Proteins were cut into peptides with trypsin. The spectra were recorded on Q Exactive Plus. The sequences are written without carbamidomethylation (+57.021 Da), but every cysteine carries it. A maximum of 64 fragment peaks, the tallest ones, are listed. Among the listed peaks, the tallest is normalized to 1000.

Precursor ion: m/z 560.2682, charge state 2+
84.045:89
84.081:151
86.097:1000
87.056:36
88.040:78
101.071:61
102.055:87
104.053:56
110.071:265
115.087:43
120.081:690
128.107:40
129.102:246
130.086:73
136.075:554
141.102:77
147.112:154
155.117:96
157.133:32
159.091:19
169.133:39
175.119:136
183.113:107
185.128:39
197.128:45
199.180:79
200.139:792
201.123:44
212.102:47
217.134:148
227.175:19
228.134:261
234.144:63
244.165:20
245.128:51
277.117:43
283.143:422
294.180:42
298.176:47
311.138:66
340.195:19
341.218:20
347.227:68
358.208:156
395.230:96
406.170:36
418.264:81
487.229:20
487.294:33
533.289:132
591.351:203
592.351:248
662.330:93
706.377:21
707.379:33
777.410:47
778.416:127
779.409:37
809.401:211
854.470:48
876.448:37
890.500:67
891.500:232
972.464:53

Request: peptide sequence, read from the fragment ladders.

The uncharged mass of the precursor at m/z 560.2682 (2+) is 1118.522 Da.

y series (read from the C-terminus; start 19.018, water plus a proton):
y1 147.112: +128.094 = K
y2 234.144: +87.032 = S
y3 347.227: +113.083 = L/I
y4 418.264: +71.037 = A
y5 533.289: +115.025 = tentatively D
y6 662.330: +129.041 = E
y7 809.401: +147.071 = F
y8 972.464: +163.063 = Y
Subtract the last y ion from the whole peptide (MH+): 147.07 = F

The steps fix FYFE(115.025 Da)ALSK, where a mass stands for residues that they leave open. L = Leu or Ile.

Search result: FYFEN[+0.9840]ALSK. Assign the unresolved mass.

115.025 Da is N[+0.9840], whose residues add up to 115.027.
Peptide mass: 1118.528 Da (calculated).

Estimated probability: 0.99
Annotated peaks: 147.112 y1+; 234.144 y2+; 347.227 y3+; 418.264 y4+; 533.289 y5+; 662.330 y6+; 809.401 y7+; 972.464 y8+; 311.138 b2+; 129.102 y1-H2O+; 130.086 y1-NH3+; 201.123 y4-NH3++; 283.143 a2+; 157.133 int AL-CO; 185.128 int AL; 277.117 int FE; 84.045 imm. E-H2O; 84.081 imm. K-NH3; 86.097 imm. L/I; 102.055 imm. E; 120.081 imm. F; 136.075 imm. Y